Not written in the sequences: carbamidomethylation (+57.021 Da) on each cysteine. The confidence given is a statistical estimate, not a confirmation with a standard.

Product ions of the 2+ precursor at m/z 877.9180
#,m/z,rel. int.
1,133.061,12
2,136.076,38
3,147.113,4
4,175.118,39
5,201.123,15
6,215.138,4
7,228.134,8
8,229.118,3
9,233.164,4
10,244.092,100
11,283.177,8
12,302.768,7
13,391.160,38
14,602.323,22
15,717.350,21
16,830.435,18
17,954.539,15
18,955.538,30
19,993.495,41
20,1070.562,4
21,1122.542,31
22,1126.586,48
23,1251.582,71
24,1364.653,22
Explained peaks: y1 +R = 175.12, y5 = 602.32, y6 +D = 717.35, y7 +L = 830.44, y8 +Y = 993.50, y9 +E = 1122.54, y10 +E = 1251.58, y11 +I = 1364.65, b2 +DQ = 244.09, b3 +F = 391.16, internal LD-CO = 201.12, internal NI = 228.13, internal LD = 229.12, imm Y = 136.08
Ranked matches:
#1 DQFIEEYLDEANIR | 99%
Molecular formula: C77H115N19O28 | Calculated mass: 1753.8159 Da | Matched intensity: 78% | Bond coverage: 9 of 13 | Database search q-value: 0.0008 | Observed mass: 1753.821 Da

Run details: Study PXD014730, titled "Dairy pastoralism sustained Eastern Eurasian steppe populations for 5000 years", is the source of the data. enzyme=trypsin. These spectra were measured on Q Exactive.